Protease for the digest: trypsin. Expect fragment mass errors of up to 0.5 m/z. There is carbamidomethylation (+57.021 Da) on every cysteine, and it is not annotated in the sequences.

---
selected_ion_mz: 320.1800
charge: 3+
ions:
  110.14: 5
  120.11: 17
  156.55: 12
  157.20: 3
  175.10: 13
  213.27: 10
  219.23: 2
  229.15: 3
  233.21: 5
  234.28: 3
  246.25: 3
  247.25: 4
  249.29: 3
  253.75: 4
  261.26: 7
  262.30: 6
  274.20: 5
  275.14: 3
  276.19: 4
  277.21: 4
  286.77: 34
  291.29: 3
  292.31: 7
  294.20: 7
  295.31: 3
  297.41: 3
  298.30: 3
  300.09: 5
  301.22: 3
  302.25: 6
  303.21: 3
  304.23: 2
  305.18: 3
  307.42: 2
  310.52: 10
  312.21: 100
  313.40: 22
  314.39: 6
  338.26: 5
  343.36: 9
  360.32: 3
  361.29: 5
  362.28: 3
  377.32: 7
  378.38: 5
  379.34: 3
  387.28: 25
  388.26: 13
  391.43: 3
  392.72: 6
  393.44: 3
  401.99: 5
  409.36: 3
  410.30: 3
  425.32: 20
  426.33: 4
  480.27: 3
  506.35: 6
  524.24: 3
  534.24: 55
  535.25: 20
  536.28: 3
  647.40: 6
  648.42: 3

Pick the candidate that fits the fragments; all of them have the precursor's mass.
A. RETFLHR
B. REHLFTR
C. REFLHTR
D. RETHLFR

Option: A; peptide: RETFLHR.

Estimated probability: 98%
Fragment assignments:
175.10 y1+
312.21 y2+
156.55 y2++
425.32 y3+
213.27 y3++
286.77 y4++
387.28 b3+
534.24 b4+
647.40 b5+
110.14 immonium H
120.11 immonium F
426.33 y3+ 13C
535.25 b4+ 13C
648.42 b5+ 13C